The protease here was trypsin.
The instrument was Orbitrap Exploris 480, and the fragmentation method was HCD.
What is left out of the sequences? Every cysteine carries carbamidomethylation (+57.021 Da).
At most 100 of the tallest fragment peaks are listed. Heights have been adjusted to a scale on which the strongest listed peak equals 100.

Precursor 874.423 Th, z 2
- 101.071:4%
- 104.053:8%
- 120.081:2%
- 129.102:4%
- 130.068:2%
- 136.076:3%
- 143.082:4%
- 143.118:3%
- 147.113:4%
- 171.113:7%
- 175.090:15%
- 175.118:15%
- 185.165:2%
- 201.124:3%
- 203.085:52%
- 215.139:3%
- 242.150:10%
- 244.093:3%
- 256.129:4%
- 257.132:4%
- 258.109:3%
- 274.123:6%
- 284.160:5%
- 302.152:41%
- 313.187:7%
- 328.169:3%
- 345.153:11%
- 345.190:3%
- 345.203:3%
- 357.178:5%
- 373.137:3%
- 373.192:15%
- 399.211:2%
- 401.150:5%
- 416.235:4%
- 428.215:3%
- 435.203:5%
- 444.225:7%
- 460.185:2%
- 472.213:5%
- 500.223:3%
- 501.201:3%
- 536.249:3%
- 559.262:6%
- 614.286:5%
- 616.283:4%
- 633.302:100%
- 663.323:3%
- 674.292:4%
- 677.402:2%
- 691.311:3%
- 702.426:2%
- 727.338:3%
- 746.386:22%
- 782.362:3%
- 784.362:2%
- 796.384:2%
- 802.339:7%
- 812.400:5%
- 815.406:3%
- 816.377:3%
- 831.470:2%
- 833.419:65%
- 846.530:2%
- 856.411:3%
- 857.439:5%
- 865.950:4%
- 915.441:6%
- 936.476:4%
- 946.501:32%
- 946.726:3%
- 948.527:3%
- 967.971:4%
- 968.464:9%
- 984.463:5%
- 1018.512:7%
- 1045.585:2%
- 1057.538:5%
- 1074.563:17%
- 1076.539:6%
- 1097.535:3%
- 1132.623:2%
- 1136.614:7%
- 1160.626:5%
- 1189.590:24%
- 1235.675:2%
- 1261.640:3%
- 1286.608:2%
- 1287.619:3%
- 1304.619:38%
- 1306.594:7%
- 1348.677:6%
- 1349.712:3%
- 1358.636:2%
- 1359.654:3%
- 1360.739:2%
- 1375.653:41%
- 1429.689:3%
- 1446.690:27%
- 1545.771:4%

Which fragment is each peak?
101.071 [Imm-Q], 104.053 [Imm-M], 143.082 [int. AA], 143.118 [int. AV-CO], 171.113 [int. AV], 175.090 [a2], 175.118 [y1], 201.124 [int. LS], 203.085 [b2], 242.150 [int. QL], 244.093 [int. DQ], 258.109 [int. AAD], 302.152 [b3], 313.187 [int. AVAA], 357.178 [int. DQL], 373.137 [int. AADD], 373.192 [b4], 416.235 [a5], 435.203 [y3], 444.225 [b5], 536.249 [y4], 559.262 [b6], 616.283 [y5-NH3], 633.302 [y5], 746.386 [y6], 802.339 [b8], 815.406 [y7-H2O], 833.419 [y7], 946.501 [y8], 1057.538 [y9-NH3], 1074.563 [y9], 1097.535 [b11-H2O], 1189.590 [y10], 1286.608 [y11-H2O], 1287.619 [y11-H2O 13C], 1304.619 [y11], 1358.636 [y12-NH3], 1375.653 [y12], 1446.690 [y13], 1545.771 [y14]

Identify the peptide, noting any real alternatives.
MAVAADDQLSLPTMER (0.99)

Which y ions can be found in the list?
y1, y3, y4, y5, y6, y7, y8, y9, y10, y11, y12, y13 and y14.